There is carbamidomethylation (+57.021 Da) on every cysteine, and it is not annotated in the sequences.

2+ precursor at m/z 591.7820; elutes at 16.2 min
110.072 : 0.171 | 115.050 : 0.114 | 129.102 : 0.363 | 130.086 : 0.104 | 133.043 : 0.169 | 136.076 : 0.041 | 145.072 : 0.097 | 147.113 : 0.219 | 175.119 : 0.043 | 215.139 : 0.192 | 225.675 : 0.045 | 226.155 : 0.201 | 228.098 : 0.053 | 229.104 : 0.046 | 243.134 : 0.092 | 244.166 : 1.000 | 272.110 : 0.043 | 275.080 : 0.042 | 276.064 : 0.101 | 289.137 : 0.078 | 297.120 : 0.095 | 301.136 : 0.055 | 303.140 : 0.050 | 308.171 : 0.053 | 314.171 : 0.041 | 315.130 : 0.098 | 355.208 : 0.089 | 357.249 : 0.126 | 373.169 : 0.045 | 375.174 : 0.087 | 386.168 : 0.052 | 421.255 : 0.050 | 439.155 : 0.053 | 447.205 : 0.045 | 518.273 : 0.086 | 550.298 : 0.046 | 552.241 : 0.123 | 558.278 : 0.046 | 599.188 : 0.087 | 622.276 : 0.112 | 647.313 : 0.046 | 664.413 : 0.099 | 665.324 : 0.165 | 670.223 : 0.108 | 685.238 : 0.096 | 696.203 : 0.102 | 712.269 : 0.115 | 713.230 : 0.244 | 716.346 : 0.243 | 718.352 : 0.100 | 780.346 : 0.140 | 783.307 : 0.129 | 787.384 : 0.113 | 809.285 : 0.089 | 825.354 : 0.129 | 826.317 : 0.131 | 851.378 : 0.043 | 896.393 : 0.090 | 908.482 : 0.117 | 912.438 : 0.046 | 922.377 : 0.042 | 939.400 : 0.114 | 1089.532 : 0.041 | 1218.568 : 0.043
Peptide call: [Carbamyl]-ACDEGHIIPK [90%]
Chemical formula: C49H79N15O17S
Precursor error: -0.4 ppm
Explained intensity: 48%
Cleavages seen: 7 of 9
Protein match: Isovaleryl-CoA dehydrogenase, mitochondrial (Ivd, Q9JHI5)
Location: 347-356
Peak identities: 147.113 [y1], 244.166 [y2], 357.249 [y3], 664.413 [y6], 908.482 [y8], 115.050 [b1], 275.080 [b2], 713.230 [b6], 826.317 [b7], 939.400 [b8], 129.102 [y1-H2O], 130.086 [y1-NH3], 226.155 [y2-H2O], 685.238 [a6], 308.171 [internal-GHI], 421.255 [internal-GHII], 439.155 [internal-DEGH], 110.072 [Imm-H], 133.043 [Imm-C(cam)]

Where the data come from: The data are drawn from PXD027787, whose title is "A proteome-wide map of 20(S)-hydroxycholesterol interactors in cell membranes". In terms of species, the sample is from Mus musculus. Conditions of this sample: strain: NIH3T3; material: cell lysate; extract: biotinylated 20(S)-hydroxycholesterol probe pulldown. Enzyme used for proteolysis: trypsin. The peptide ions were fragmented by HCD.